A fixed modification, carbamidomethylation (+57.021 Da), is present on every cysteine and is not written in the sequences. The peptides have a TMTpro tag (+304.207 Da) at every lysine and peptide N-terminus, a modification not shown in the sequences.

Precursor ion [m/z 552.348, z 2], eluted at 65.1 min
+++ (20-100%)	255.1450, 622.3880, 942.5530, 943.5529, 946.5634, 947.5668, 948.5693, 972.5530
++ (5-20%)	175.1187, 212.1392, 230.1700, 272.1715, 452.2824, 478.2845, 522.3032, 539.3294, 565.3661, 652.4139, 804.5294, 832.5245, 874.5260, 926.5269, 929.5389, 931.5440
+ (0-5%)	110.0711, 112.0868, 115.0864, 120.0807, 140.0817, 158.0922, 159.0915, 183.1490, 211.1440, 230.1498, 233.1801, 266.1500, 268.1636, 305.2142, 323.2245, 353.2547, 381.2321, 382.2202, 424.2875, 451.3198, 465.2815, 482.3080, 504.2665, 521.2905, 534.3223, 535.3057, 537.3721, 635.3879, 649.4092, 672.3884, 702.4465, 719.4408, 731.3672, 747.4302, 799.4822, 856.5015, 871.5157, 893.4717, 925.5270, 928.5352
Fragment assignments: y1 175.1187, y2 272.1715, y4 482.3080, y5 539.3294, y6 652.4139, b1 452.2824, b2 565.3661, b3 622.3880, b4 719.4408, b5 832.5245, y1-NH3 158.0922, y2-NH3 255.1450, y4-NH3 465.2815, y5-NH3 522.3032, y6-NH3 635.3879, a1 424.2875, a2 537.3721, a5 804.5294, IGP internal 268.1636, immonium R-NH3 112.0868, immonium F 120.0807, intact tag 305.2142
First choice: FIGPLPR
Assignment confidence: almost certain, 99%
Modified residues: only the fixed ones; Formula: C47[13C]7H87N11[15N]2O11; Calculated mass: 1102.6824 Da; Matched intensity: 27%; Bonds covered: 6 of 6; Stretches of unproven order: none

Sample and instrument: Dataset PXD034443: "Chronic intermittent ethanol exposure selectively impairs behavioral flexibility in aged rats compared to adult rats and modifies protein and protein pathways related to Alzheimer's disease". The origin of the sample is Rattus norvegicus. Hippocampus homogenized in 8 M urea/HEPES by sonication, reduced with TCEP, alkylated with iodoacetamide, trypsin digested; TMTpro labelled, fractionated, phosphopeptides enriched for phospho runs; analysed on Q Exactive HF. Sample details: material: hippocampus; time: young adult (8 weeks old at start); tmt mix: ethanol gavage and water gavage rats; fraction: 18. The enzyme used for digestion was trypsin. The measurements were made on Q Exactive HF.